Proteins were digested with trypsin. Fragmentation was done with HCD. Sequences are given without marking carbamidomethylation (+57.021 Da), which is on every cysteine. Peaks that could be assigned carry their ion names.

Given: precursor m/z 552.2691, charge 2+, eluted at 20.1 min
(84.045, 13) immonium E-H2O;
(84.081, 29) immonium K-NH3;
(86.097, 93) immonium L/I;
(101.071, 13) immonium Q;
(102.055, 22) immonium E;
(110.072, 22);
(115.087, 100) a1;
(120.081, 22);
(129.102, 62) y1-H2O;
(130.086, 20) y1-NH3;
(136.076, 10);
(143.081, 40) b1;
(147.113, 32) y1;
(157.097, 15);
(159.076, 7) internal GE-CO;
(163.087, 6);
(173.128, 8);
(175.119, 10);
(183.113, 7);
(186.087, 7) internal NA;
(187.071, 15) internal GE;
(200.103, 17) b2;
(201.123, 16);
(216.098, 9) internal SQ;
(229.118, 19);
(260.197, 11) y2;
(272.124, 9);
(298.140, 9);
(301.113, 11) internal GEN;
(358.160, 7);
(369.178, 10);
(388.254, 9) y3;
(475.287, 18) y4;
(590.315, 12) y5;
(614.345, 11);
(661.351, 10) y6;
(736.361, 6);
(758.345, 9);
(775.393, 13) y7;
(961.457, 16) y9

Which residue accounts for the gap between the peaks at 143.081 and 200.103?
A difference of 57.022 is observed; it matches glycine (G), residue mass 57.021.

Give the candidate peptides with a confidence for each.
  (carb)-VGENADSQIK, 99%

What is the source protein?
Histone H1.0 (H1-0, P07305), residues 60 to 69.

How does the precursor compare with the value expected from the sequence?
theoretical_mz=552.2700; error=-1.6 ppm.

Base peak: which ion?
m/z 115.087 is assigned as a1, that is, the first residue (V), charge 1+, minus CO.